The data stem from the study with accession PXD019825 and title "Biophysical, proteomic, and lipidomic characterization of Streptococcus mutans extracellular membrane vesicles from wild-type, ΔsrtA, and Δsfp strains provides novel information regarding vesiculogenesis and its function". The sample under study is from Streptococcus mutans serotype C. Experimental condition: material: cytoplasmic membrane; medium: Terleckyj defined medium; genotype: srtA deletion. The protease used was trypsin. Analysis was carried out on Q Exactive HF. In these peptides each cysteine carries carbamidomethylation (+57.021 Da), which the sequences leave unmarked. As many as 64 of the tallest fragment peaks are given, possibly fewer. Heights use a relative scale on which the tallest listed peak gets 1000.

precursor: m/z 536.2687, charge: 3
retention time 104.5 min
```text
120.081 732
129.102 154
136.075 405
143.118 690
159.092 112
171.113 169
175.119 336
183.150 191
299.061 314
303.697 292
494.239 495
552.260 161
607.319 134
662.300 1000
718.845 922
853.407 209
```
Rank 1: GLIGYPTEFLSMTR with a sodium ion in place of a proton (+21.982 Da); the site is not settled, probability 0.90
From protein: Large ribosomal subunit assembly factor BipA (typA, A0AAX1JZJ9)
Residues: 452-465
Taxon: Streptococcus mutans
Peak identities: 662.30 y11++, 718.85 y12++, 120.08 imm F, 143.12 a2, 494.24 y4, 136.08 imm Y, 175.12 y1, 853.41 b8, 171.11 b2, 552.26 y9++, 607.32 y5